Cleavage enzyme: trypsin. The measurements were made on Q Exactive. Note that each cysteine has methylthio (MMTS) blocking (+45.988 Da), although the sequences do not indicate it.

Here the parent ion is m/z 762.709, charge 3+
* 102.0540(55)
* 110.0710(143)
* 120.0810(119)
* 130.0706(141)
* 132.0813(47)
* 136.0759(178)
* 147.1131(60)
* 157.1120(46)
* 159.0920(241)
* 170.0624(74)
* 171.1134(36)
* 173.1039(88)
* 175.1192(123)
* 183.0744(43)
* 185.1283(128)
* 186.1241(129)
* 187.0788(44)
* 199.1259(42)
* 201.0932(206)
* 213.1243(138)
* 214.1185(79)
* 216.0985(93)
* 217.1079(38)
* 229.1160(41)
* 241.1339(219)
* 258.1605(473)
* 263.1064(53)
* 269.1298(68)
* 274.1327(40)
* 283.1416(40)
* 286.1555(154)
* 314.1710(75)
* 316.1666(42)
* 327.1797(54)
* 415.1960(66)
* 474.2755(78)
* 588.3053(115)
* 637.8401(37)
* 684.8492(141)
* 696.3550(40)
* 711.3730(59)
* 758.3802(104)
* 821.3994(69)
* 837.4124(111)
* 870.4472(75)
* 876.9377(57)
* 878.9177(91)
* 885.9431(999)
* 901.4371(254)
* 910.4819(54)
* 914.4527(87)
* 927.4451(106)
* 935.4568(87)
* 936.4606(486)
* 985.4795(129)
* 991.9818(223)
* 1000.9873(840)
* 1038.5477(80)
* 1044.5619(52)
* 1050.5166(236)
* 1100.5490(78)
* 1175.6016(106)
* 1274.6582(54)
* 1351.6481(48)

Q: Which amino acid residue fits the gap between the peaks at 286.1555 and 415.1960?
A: It works out to 129.0405, which fits glutamate (E) (residue mass 129.0426).

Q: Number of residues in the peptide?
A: Residue count: 21.

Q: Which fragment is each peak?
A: y1+ +R = 175.1192 | y4+ +ELG = 474.2755 | y9+ = 901.4371 | y13++ = 684.8492 | y14++ +F = 758.3802 | y16++ +SA = 837.4124 | y17++ +P = 885.9431 | y18++ +T = 936.4606 | y19++ +E = 1000.9873 | y20++ +V = 1050.5166 | b2+ +WV = 286.1555 | b3+ +E = 415.1960 | y13-NH3+ = 1351.6481 | y17-H2O++ = 876.9377 | y18-H2O++ = 927.4451 | y19-H2O++ = 991.9818 | a2+ = 258.1605 | LG internal = 171.1134 | ASG internal = 216.0985 | VE internal = 229.1160 | AFP internal = 316.1666 | imm(E) = 102.0540 | imm(F) = 120.0810 | imm(W) = 159.0920

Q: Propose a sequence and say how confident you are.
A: WVETPSAFPVRDPASGDELGR
Reliability: confident, 99%
Alternatives: none

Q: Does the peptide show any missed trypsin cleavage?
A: Count: 1. Location: after R11.

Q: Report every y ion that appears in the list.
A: y1, y4, y9, y13, y14, y16, y17, y18, y19 and y20.